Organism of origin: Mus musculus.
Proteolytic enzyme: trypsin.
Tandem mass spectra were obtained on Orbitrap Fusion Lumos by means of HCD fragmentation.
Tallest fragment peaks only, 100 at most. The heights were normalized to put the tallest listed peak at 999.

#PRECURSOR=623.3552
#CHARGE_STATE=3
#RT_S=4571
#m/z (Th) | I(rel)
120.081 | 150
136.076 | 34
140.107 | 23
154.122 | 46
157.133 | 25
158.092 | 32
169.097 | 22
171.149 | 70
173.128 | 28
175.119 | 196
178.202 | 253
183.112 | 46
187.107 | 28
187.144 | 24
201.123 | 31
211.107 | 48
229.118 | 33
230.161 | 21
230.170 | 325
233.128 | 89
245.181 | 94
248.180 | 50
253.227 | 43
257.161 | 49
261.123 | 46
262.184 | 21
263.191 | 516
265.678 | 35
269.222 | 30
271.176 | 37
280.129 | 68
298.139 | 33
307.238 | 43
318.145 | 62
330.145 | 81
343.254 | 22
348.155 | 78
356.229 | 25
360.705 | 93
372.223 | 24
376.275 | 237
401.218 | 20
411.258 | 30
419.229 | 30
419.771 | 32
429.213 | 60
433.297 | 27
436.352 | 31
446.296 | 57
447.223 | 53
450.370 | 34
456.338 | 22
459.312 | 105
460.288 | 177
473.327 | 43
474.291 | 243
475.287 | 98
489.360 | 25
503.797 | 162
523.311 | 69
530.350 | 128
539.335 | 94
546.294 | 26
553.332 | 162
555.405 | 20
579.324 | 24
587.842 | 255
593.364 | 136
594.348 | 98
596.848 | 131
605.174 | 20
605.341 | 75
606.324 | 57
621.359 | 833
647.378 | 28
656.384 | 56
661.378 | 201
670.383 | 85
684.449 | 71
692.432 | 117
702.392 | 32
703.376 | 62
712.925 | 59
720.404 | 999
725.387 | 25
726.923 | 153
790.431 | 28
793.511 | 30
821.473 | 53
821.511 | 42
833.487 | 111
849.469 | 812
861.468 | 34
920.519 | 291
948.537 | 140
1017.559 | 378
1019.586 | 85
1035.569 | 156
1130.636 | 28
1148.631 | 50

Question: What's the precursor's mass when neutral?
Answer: Take the m/z, subtract 1.00728, multiply what remains by 3, and you get 1867.044 Da.

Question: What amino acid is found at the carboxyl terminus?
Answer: Residue: arginine (R).

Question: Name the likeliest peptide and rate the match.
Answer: [TMT6plex]-PFFVEVSLPYSVVR
Estimated confidence: confident, 99%
Next best: none found

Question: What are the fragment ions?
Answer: 175.119 -> y1; 460.288 -> y4; 720.404 -> y6; 360.705 -> y6²⁺; 833.487 -> y7; 920.519 -> y8; 1019.586 -> y9; 1148.631 -> y10; 474.291 -> b2; 621.359 -> b3; 849.469 -> b5; 948.537 -> b6; 1035.569 -> b7; 158.092 -> y1-NH3; 257.161 -> y2-NH3; 356.229 -> y3-NH3; 605.341 -> y5-H2O; 606.324 -> y5-NH3; 702.392 -> y6-H2O; 703.376 -> y6-NH3; 1017.559 -> b7-H2O; 1130.636 -> b8-H2O; 446.296 -> a2; 593.364 -> a3; 821.473 -> a5; 169.097 -> internal-VS-H2O; 173.128 -> internal-SL-CO; 183.112 -> internal-SL-H2O; 187.107 -> internal-VS; 201.123 -> internal-SL; 211.107 -> internal-VE-H2O; 229.118 -> internal-VE; 233.128 -> internal-PY-CO; 261.123 -> internal-PY; 330.145 -> internal-PYS-H2O; 348.155 -> internal-PYS; 447.223 -> internal-PYSV; 546.294 -> internal-PYSVV; 120.081 -> imm. F; 136.076 -> imm. Y; 230.170 -> tag ion

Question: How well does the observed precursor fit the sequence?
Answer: From the calculated m/z, 623.3555, an error of -0.5 ppm follows.